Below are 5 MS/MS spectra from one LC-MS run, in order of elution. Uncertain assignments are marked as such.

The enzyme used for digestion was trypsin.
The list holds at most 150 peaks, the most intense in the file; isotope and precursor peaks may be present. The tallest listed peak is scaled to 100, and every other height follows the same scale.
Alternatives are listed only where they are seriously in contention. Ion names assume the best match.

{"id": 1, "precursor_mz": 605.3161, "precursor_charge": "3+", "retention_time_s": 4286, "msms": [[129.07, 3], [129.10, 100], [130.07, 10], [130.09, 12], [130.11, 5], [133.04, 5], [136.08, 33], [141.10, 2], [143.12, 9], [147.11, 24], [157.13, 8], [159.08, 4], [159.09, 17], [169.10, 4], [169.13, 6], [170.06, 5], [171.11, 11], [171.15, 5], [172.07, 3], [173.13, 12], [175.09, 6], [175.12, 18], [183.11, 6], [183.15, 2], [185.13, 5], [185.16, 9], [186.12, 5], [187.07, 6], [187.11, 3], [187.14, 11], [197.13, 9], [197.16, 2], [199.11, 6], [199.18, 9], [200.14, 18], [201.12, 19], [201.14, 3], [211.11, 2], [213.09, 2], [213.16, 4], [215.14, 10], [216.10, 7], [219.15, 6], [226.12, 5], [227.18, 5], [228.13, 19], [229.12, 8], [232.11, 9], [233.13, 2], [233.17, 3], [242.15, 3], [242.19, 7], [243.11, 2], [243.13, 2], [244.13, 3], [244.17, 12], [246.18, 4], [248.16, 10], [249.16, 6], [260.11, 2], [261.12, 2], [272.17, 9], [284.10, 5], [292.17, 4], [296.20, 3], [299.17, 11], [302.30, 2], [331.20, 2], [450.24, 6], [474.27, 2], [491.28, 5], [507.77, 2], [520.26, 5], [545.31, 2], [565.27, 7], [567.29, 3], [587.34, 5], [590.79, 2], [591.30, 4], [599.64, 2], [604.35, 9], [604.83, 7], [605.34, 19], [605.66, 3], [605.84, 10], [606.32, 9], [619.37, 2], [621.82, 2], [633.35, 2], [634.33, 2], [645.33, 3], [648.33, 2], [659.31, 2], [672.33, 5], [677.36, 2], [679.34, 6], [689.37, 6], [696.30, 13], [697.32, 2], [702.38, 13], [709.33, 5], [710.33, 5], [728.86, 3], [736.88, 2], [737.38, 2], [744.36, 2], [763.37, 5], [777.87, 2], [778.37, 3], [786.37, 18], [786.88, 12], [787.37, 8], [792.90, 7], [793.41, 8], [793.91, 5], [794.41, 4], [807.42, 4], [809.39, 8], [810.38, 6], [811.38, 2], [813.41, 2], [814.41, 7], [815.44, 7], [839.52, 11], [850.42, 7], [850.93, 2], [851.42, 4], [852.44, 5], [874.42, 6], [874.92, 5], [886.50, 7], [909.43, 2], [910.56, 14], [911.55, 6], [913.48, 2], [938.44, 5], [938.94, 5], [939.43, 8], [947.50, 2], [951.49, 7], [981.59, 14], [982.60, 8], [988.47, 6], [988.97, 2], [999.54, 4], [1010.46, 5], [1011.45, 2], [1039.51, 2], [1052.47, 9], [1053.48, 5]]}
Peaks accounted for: y1 +K at 147.11; y2 +T at 248.16; y4 +AM at 450.24; y5 +D at 565.27; y6 +M at 696.30; y7 +I at 809.39; y8 +E at 938.44; y9 +N at 1052.47; y10²⁺ +K at 590.79; y11²⁺ +Y at 672.33; y12²⁺ +L at 728.86; y13²⁺ +D at 786.37; y14²⁺ +K at 850.42; y14³⁺ at 567.29; b2 +LK at 242.19; b5 +DLY at 633.35; y1-H2O at 129.10; y1-NH3 at 130.09; y13-NH3²⁺ at 777.87; imm. Y at 136.08; y1-H2O 13C at 130.11; y10²⁺ 13C at 591.30; y13-NH3²⁺ 13C at 778.37; y13²⁺ 13C at 786.88; y14²⁺ 13C at 850.93; y14²⁺ 13C2 at 851.42; y8 13C at 939.43; y9 13C at 1053.48
Ranked matches:
* LKDLYKNEIMDAMTK isolated at M+1 | secure, 99%
Bonds covered: 13 of 14 | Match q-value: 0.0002 | Precursor neutral mass: 1812.926 Da (M+1 peak)

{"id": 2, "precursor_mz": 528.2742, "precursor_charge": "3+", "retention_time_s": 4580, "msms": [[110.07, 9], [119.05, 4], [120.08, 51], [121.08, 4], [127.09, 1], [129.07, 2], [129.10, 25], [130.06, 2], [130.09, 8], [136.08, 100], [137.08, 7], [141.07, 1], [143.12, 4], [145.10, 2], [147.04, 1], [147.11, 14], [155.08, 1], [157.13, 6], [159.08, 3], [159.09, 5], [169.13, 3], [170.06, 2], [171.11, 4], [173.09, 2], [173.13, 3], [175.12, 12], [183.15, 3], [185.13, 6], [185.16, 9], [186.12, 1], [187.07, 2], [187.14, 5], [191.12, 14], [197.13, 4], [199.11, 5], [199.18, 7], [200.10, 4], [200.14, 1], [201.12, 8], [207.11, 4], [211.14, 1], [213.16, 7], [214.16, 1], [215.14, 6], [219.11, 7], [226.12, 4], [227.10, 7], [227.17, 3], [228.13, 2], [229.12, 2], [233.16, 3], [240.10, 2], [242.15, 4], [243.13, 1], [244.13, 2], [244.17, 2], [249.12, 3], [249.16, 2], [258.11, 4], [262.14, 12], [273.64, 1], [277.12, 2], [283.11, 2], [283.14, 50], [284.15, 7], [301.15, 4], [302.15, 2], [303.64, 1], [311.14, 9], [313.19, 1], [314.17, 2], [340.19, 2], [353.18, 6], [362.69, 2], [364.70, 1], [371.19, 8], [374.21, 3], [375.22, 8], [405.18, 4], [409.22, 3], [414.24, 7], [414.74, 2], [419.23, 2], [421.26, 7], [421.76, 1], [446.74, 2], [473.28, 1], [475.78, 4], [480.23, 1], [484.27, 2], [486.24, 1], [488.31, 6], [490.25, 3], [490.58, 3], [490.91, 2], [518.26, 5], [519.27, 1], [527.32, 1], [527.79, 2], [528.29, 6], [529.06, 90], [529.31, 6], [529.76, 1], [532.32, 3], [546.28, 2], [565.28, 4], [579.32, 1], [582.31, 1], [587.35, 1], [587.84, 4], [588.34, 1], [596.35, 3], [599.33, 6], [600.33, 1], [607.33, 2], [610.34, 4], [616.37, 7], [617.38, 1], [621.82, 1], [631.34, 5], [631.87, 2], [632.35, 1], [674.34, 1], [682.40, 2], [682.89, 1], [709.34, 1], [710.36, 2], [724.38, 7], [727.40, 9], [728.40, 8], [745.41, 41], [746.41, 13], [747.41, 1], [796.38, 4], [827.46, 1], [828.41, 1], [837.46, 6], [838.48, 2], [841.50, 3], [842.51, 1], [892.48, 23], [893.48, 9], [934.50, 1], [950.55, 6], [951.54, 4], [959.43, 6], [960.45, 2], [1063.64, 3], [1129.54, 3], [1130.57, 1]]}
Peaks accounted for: y1 +R at 175.12; y3 +AY at 409.22; y4 +H at 546.28; y4²⁺ at 273.64; y5 +Y at 709.34; y6 +S at 796.38; y7 +Y at 959.43; y7²⁺ at 480.23; y9 +AV at 1129.54; y9²⁺ at 565.28; y10²⁺ +I at 621.82; b2 +LP at 211.14; b3 +E at 340.19; a2 at 183.15; internal-EIA at 314.17; imm. H at 110.07; imm. Y at 136.08; imm. Y 13C at 137.08
Ranked matches:
* LPEIAVYSYHAYR isolated at M+1 | uncertain, 40%
Precursor neutral mass: 1581.801 Da (M+1 peak)

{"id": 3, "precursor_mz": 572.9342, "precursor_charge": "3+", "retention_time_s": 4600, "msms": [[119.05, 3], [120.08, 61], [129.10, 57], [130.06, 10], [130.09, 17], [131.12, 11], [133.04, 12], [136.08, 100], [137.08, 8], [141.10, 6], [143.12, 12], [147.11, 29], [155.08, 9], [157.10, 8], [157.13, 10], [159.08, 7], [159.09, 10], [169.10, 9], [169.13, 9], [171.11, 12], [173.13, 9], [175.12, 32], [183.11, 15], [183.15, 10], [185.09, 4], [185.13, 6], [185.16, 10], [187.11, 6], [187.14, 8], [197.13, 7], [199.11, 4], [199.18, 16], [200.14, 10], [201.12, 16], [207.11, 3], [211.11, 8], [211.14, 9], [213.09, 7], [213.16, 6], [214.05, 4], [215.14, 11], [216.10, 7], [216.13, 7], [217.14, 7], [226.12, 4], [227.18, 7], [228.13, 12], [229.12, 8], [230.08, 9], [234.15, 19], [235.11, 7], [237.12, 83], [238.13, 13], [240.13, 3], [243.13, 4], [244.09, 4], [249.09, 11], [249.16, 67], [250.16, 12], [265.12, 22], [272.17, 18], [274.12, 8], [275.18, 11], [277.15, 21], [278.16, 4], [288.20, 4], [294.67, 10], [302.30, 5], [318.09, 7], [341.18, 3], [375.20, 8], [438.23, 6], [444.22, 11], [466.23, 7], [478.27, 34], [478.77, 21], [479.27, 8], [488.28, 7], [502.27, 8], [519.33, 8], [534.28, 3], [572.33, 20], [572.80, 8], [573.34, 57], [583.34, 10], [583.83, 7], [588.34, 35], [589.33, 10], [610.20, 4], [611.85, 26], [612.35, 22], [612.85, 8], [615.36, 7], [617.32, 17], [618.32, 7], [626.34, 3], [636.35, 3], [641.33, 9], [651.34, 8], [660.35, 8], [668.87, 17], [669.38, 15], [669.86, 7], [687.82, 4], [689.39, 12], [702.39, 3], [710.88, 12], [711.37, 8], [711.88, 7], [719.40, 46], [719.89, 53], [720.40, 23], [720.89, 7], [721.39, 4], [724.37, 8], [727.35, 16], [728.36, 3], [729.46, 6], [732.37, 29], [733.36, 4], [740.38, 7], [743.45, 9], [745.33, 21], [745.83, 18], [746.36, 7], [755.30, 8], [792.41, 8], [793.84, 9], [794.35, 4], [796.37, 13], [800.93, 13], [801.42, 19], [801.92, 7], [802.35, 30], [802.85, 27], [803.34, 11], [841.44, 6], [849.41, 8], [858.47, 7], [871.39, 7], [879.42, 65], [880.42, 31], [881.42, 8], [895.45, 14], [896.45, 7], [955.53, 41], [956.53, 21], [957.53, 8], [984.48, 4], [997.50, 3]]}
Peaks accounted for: y1 +K at 147.11; y2 +S at 234.15; y6 at 588.34; y6²⁺ at 294.67; y7 +T at 689.39; y8 +C(cam) at 849.41; y12²⁺ at 687.82; y13²⁺ +D at 745.33; y14²⁺ +N at 802.35; b2 +LN at 228.13; b6 at 755.30; y1-H2O at 129.10; y1-NH3 at 130.09; y2-H2O at 216.13; y4-NH3²⁺ at 187.11; y14-NH3²⁺ at 793.84; b2-NH3 at 211.11; a2 at 200.14; imm. F at 120.08; imm. C(cam) at 133.04; y13²⁺ 13C at 745.83; y14-NH3²⁺ 13C at 794.35; y14²⁺ 13C at 802.85
Ranked matches:
* LNDNEFLC(cam)TPTGVSK with a sodium ion in place of a proton (+21.982 Da); the site is not settled | probable, 90%
Precursor neutral mass: 1715.781 Da

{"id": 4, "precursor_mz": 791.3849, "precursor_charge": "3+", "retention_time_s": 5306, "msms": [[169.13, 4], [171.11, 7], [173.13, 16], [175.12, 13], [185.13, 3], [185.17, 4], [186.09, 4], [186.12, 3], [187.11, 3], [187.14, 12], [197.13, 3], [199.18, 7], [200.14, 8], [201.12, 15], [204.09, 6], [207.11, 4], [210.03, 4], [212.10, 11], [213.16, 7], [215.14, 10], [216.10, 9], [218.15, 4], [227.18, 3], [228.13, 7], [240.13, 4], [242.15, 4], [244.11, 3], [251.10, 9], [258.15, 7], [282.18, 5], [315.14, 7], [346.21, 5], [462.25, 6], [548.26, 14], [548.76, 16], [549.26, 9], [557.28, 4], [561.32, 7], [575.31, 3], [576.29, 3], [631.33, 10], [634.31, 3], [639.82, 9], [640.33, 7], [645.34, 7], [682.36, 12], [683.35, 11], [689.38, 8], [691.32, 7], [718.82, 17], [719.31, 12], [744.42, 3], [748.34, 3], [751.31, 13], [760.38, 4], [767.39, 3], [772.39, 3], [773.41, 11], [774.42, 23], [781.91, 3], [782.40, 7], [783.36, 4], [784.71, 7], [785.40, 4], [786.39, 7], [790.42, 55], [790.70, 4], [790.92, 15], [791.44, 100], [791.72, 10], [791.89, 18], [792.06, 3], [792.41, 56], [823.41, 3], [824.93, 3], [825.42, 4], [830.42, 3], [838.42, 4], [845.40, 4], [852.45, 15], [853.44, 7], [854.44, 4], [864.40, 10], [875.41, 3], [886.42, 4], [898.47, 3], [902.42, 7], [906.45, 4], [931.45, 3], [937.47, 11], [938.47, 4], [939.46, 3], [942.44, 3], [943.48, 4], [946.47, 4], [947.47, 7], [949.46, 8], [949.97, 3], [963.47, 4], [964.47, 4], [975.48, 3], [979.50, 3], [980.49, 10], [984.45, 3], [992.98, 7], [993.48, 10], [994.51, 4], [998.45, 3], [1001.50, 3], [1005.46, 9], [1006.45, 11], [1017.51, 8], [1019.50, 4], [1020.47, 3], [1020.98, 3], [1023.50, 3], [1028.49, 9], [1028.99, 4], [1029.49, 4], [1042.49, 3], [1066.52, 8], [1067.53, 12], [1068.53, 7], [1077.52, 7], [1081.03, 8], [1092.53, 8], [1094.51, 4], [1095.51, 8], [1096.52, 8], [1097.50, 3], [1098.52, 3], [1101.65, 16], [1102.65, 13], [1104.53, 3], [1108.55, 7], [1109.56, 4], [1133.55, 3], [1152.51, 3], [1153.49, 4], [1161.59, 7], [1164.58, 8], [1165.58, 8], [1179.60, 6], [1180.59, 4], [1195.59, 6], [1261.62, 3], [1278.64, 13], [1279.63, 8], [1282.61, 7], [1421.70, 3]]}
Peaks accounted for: y2 +AK at 218.15; y4 +GA at 346.21; y7 +GID at 631.33; y8 +L at 744.42; y12 at 1161.59; y15²⁺ +LC(cam)V at 767.39; y18²⁺ +SYN at 949.46; y19²⁺ +S at 992.98; y20²⁺ +A at 1028.49; y22²⁺ +GA at 1092.53; b2 +WG at 244.11; b3 +A at 315.14; y2-H2O at 200.14; y2-NH3 at 201.12; y19-NH3²⁺ at 984.45; y20-H2O²⁺ at 1019.50; b18-H2O²⁺ at 946.47; precursor-H2O³⁺ at 784.71; y18²⁺ 13C at 949.97; y19²⁺ 13C at 993.48; y20²⁺ 13C at 1028.99; y20²⁺ 13C2 at 1029.49
Ranked matches:
* WGAASSYNLC(cam)VDSSKLGIDGAAK isolated at M+2 | probable, 85%
Bonds covered: 11 of 22 | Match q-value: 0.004 | Precursor neutral mass: 2371.133 Da (M+2 peak)

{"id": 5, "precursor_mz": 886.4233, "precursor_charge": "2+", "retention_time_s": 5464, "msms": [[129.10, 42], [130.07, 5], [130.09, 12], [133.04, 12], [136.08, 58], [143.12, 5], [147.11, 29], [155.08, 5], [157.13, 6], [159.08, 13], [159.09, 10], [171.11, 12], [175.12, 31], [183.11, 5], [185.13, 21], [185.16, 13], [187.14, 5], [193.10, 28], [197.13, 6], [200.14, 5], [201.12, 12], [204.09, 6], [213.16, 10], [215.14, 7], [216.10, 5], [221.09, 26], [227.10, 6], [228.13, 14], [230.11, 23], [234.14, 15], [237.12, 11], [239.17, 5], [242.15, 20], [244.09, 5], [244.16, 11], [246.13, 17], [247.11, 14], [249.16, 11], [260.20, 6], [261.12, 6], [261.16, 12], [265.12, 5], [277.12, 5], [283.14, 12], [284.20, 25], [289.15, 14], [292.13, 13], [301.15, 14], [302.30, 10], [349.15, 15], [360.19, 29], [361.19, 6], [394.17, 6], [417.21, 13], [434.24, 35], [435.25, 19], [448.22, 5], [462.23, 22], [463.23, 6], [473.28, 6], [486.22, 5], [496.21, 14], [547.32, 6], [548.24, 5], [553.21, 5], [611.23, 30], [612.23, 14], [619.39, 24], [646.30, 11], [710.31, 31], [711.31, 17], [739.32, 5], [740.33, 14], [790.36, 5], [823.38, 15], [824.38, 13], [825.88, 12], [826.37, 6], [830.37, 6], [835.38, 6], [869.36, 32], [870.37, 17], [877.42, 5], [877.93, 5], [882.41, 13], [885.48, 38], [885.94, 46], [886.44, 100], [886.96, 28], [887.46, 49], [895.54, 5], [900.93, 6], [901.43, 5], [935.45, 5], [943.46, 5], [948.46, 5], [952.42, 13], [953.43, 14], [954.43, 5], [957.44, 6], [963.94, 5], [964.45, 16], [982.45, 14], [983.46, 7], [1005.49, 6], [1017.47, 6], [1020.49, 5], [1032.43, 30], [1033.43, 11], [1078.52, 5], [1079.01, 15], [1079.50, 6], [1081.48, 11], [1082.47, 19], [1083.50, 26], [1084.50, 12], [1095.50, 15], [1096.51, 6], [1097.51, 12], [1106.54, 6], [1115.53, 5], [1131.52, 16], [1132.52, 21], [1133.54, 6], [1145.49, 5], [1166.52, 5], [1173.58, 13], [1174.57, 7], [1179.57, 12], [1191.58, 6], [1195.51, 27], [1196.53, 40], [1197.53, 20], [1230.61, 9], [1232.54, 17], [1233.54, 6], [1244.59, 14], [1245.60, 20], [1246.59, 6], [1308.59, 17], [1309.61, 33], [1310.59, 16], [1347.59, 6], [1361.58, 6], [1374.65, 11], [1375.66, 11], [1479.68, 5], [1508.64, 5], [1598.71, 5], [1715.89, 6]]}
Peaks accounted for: y1 +K at 147.11; y2 +S at 234.14; y4 +M(ox)D at 496.21; y5 +D at 611.23; y6 +V at 710.31; y7 +I at 823.38; y8 +E at 952.42; y9 +E at 1081.48; y10 +N at 1195.51; y11 +L at 1308.59; b2 +GY at 221.09; b3 +A at 292.13; b4 +G at 349.15; b5 +L at 462.23; y1-H2O at 129.10; y1-NH3 at 130.09; y6-CH4SO at 646.30; y9-CH4SO at 1017.47; y10-CH4SO at 1131.52; a2 at 193.10; a5 at 434.24; internal-AGL at 242.15; internal-GLL at 284.20; internal-LNEE at 486.22; imm. Y at 136.08; a5 13C at 435.25; b5 13C at 463.23; y5 13C at 612.23; y6 13C at 711.31; y7 13C at 824.38; y8 13C at 953.43; y8 13C2 at 954.43; y10-CH4SO 13C at 1132.52; y10-CH4SO 13C2 at 1133.54; y10 13C at 1196.53; y10 13C2 at 1197.53
Ranked matches:
* GYAGLLNEEIVDM(ox)DSK isolated at M+2 | secure, 99%
Bonds covered: 13 of 15 | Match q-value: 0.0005 | Precursor neutral mass: 1770.832 Da (M+2 peak)